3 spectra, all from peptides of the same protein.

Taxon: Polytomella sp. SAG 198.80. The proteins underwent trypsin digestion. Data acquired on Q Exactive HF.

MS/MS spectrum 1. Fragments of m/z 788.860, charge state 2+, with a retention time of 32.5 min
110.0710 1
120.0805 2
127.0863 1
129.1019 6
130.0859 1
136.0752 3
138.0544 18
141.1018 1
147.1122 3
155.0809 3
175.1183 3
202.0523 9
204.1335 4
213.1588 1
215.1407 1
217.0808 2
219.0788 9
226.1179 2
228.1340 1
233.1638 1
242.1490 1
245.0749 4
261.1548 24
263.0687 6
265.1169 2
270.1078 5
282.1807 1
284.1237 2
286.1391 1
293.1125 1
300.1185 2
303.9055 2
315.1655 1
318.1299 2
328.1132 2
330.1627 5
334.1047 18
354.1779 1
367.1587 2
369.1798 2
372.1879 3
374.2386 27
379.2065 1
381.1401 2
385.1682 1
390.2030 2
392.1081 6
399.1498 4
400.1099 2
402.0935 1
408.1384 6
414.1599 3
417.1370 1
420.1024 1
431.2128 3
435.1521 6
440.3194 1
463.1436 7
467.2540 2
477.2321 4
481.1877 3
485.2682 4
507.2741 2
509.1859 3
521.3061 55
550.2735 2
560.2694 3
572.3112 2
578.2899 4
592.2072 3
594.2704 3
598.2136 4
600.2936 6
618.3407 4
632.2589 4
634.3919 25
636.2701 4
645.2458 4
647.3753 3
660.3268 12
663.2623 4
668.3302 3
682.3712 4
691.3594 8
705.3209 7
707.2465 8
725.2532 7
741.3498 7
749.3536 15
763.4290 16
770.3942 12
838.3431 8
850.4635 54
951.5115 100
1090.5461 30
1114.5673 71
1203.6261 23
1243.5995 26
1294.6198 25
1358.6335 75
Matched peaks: F immonium = 120.0805, y1-H2O = 129.1019, y1-NH3 = 130.0859, Y immonium = 136.0752, y1 = 147.1122, b2-CH4SO = 155.0809, y2 = 204.1335, int SE = 217.0808, b2 = 219.0788, int LGG = 228.1340, int DE = 245.0749, y3 = 261.1548, int M(+15.99)D = 263.0687, int YT = 265.1169, b3-CH4SO = 270.1078, int EY = 293.1125, int TSE-H2O = 300.1185, int TSE = 318.1299, int SEI = 330.1627, b3 = 334.1047, int EIF-H2O = 372.1879, y4 = 374.2386, int EIF = 390.2030, int M(+15.99)DE = 392.1081, b4-CH4SO = 399.1498, int DEY = 408.1384, int TSEI = 431.2128, a4 = 435.1521, b4 = 463.1436, y9-H2O++ = 467.2540, int SEIF = 477.2321, int EYTS = 481.1877, int DEYT = 509.1859, y5 = 521.3061, y6 = 634.3919, b6-CH4SO = 663.2623, y7 = 763.4290, y8 = 850.4635, y9 = 951.5115, y10 = 1114.5673, y12 = 1358.6335
First choice: AM(+15.99)DEYTSEIFLGGK (0.99)

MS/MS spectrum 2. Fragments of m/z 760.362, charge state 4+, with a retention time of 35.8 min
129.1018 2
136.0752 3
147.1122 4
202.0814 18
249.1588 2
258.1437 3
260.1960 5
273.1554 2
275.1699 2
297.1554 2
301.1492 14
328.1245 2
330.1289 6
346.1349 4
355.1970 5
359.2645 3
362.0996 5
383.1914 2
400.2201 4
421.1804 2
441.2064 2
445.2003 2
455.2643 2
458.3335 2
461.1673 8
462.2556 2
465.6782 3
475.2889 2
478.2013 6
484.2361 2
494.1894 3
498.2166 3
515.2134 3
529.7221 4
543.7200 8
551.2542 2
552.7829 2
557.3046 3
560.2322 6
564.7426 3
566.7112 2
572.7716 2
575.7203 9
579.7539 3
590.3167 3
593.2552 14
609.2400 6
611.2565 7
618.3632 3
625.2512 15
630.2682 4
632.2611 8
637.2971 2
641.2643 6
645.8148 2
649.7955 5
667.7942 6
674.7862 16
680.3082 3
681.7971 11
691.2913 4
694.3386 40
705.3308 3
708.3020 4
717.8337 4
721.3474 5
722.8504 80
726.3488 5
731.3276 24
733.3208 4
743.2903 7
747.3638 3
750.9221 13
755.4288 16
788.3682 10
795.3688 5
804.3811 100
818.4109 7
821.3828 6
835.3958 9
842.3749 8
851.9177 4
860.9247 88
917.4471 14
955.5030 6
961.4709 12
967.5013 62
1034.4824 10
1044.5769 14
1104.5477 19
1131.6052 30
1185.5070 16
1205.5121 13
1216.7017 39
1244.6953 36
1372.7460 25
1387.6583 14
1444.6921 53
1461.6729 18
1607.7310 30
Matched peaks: y1-H2O = 129.1018, Y immonium = 136.0752, y1 = 147.1122, b2 = 202.0814, y2 = 260.1960, a3 = 273.1554, b3 = 301.1492, int VDD = 330.1289, int GSNS = 346.1349, y3 = 359.2645, int DDM = 362.0996, b4-NH3 = 383.1914, b4 = 400.2201, int PGEH = 421.1804, y4 = 458.3335, int VDDM = 461.1673, b5-NH3 = 498.2166, y9++ = 552.7829, int PDHC(+57.02)V = 609.2400, y5 = 618.3632, b6 = 630.2682, y11-NH3++ = 637.2971, y11++ = 645.8148, y12++ = 694.3386, y13++ = 722.8504, y6 = 755.4288, y14-H2O++ = 795.3688, y14++ = 804.3811, b8-H2O = 842.3749, y15-H2O++ = 851.9177, y15++ = 860.9247, y8 = 967.5013, y9 = 1104.5477, b12 = 1205.5121, y13 = 1444.6921
First choice: SNVVDDMVGSNSILYGPGEHPDHC(+57.02)VVIK (0.99)

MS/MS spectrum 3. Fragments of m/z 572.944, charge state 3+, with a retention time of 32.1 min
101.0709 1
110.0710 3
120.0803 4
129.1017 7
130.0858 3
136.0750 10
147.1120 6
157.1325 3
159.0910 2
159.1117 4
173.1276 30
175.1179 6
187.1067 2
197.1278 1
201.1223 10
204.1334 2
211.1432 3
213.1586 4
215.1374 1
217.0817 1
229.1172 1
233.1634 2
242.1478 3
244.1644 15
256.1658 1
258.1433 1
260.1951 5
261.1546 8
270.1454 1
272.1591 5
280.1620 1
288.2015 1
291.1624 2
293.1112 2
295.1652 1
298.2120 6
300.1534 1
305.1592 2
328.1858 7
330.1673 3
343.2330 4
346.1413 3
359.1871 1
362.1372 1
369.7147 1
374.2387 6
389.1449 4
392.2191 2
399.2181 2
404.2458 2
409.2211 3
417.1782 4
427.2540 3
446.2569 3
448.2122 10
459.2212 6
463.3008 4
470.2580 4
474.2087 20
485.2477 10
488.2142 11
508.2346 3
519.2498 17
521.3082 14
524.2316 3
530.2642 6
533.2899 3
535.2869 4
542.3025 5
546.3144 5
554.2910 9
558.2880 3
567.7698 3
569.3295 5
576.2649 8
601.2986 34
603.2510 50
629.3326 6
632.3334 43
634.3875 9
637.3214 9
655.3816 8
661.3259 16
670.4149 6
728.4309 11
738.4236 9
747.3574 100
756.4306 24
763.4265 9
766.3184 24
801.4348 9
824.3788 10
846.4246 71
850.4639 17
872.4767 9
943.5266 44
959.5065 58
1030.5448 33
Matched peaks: F immonium = 120.0803, y1-H2O = 129.1017, y1-NH3 = 130.0858, Y immonium = 136.0750, y1 = 147.1120, y2-NH3 = 187.1067, y2 = 204.1334, y3 = 261.1546, b3 = 359.1871, y4 = 374.2387, b4 = 474.2087, y5 = 521.3082, b5 = 603.2510, y6 = 634.3875, y7 = 763.4265, b6 = 766.3184, y8 = 850.4639
First choice: RAMDEYTSEIFLGGK (0.99)

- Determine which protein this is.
  inositol-3-phosphate synthase (PPAR00522_LOCUS19933, A0A7S0VHK9, Polytomella parva).

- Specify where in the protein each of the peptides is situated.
  SNVVDDMVGSNSILYGPGEHPDHCVVIK (357-384), RAMDEYTSEIFLGGK (394-408), AMDEYTSEIFLGGK (395-408).

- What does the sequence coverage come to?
  43 out of 508 residues (8%).